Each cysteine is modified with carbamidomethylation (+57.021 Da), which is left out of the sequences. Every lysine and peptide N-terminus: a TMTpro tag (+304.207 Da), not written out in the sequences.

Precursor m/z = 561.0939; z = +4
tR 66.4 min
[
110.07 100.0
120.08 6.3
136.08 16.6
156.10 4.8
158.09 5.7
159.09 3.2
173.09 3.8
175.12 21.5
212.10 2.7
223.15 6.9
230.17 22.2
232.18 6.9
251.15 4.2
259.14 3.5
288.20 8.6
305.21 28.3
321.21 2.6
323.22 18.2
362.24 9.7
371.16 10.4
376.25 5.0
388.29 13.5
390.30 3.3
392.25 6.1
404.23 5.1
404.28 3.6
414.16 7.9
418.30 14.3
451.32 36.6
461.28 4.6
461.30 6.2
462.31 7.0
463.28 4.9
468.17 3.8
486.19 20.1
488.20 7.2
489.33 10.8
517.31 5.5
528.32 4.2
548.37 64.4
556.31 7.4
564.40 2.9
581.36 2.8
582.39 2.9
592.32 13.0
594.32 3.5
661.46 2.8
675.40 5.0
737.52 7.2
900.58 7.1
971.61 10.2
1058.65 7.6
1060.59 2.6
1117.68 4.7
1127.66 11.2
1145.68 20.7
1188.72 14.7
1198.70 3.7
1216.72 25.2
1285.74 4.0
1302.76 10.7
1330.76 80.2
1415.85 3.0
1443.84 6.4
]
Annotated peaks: 451.32 y1+ +K; 548.37 y2+ +P; 661.46 y3+ +L; 737.52 b1+ +K; 900.58 b2+ +Y; 971.61 b3+ +A; 1058.65 b4+ +S; 1145.68 b5+ +S; 1216.72 b6+ +A; 1330.76 b7+ +N; 1443.84 b8+ +L; 1127.66 b5-H2O+; 1198.70 b6-H2O+; 1117.68 a5+; 1188.72 a6+; 1302.76 a7+; 1415.85 a8+; 223.15 internal LH-CO; 251.15 internal LH; 461.28 internal LHLP; 110.07 imm. H; 136.08 imm. Y; 305.21 whole tag
Ranking: {"KYASSANLHLPK": "confident, 99%"}
Formula: C84[13C]21H172N20[15N]6O26 | Error: +0.1 ppm | Share of listed intensity explained: 61% | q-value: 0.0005 | From protein: Alpha-1-antiproteinase (SERPINA1, P34955) | Organism: Bos taurus | Neutral mass: 2240.346 Da

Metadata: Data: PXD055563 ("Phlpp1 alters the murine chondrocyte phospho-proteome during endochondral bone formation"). Biological source: Mus musculus. Conditions of this sample: material: chondrocytes; extract: total protein (unenriched); fraction: 09. The proteins were cleaved with trypsin. The mass spectrometer was Orbitrap Fusion Lumos.